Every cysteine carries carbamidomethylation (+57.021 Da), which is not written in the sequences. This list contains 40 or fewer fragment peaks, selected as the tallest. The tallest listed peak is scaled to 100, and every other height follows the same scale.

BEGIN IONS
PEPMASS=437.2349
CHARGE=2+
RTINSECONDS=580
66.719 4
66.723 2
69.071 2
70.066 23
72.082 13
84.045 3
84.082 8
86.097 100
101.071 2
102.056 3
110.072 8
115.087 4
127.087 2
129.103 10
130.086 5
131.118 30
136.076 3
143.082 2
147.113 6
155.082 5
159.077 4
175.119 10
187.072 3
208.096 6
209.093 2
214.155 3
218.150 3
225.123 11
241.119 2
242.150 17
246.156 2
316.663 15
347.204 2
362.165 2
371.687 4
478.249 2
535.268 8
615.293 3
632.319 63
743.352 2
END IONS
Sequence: IQPGMTAR
Confidence: 99%
Runners-up: none close
Elemental formula: C36H64N12O11S
Theoretical neutral mass: 872.4538 Da
Cleavages seen: 6 of 7
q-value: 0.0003
Species: Myxococcus xanthus
Order not shown by the fragments: I1-Q2
Peak assignments:
m/z 86.097: Imm-L/I
m/z 632.319: y6
m/z 70.066: Imm-P
m/z 242.150: b2
m/z 316.663: y6 2+
m/z 225.123: b2-NH3
m/z 175.119: y1
m/z 535.268: y5
m/z 155.082: int(PG)
m/z 371.687: y7-H2O 2+
m/z 84.045: Imm-Q-NH3
m/z 615.293: y6-NH3
m/z 214.155: a2
m/z 478.249: y4
m/z 347.204: y3
m/z 743.352: y7-NH3
m/z 246.156: y2
m/z 101.071: Imm-Q
m/z 127.087: int(PG-CO)

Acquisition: The sample derives from Myxococcus xanthus DK 1622. Proteins were proteolysed with trypsin. Spectrometer: Q Exactive.